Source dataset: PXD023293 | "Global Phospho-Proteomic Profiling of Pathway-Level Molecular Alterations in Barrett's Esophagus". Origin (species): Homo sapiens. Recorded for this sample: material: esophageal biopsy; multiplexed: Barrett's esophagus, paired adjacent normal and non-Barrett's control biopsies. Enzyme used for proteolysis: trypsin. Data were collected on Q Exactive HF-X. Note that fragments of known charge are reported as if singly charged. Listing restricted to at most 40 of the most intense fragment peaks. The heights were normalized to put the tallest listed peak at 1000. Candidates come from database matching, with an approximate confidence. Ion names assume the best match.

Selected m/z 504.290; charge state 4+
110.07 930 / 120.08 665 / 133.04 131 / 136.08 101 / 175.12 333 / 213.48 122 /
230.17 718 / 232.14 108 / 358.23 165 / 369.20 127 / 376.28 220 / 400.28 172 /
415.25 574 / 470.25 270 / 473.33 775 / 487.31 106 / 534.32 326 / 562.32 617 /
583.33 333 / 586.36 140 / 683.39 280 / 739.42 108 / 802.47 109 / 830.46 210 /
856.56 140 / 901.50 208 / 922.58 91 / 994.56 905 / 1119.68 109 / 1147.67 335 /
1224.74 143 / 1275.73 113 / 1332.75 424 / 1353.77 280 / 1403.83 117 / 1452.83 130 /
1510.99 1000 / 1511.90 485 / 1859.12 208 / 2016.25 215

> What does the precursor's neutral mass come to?
Neutral mass = 4 × (m/z − 1.00728) = 2013.131 Da.

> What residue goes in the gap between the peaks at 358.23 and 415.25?
That is a gap of 57.02, so it matches glycine (G) (residue mass 57.02).

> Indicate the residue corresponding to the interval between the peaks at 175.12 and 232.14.
Observed difference: 57.02. Matching residue: glycine (G). Residue mass: 57.02.

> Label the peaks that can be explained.
y1 = 175.12, y2 = 232.14, y3 = 369.20, y4 = 470.25, y5 = 583.33, y7 = 739.42, y9 = 1224.74, y11 = 1452.83, b1 = 358.23, b2 = 415.25, b3 = 562.32, b6 = 1147.67, b7 = 1275.73, b8 = 1332.75, a3 = 534.32, a6 = 1119.68, internal PMK(tmt) = 586.36, immonium H = 110.07, immonium F = 120.08, intact tag = 230.17

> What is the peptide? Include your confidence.
(tmt)-QGFPMK(tmt)QGVLTHGR
Chance of being right: 99%

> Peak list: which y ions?
y1, y2, y3, y4, y5, y7, y9 and y11.